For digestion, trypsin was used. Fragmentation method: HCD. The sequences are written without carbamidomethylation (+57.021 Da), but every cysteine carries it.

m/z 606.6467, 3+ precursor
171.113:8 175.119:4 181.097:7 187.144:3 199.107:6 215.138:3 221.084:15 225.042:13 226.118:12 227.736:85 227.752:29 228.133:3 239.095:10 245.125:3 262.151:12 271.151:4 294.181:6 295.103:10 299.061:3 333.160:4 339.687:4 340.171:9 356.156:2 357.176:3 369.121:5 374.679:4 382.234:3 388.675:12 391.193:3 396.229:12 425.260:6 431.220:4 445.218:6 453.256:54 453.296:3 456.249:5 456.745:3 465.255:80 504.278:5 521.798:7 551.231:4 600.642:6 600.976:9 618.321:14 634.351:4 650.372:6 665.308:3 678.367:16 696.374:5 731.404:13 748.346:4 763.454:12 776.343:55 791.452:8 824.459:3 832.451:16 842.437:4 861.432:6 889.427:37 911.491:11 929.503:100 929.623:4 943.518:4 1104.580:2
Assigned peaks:
929.50 → y(8)
465.26 → y(8) 2+
521.80 → y(9) 2+ +L
271.15 → b(2) +NR
776.34 → b(6)
388.68 → b(6) 2+
889.43 → b(7) +L
445.22 → b(7) 2+
824.46 → y(7)-H2O
911.49 → y(8)-H2O
456.25 → y(8)-H2O 2+
456.75 → y(8)-NH3 2+
861.43 → a(7)
600.64 → precursor-H2O 3+
600.98 → precursor-NH3 3+
187.14 → internal LT-CO
215.14 → internal LT
226.12 → internal QP
357.18 → internal DIQ
Best candidate: NRCLTMLSDIQPLEK (prob. 40%)
Precursor neutral mass: 1816.918 Da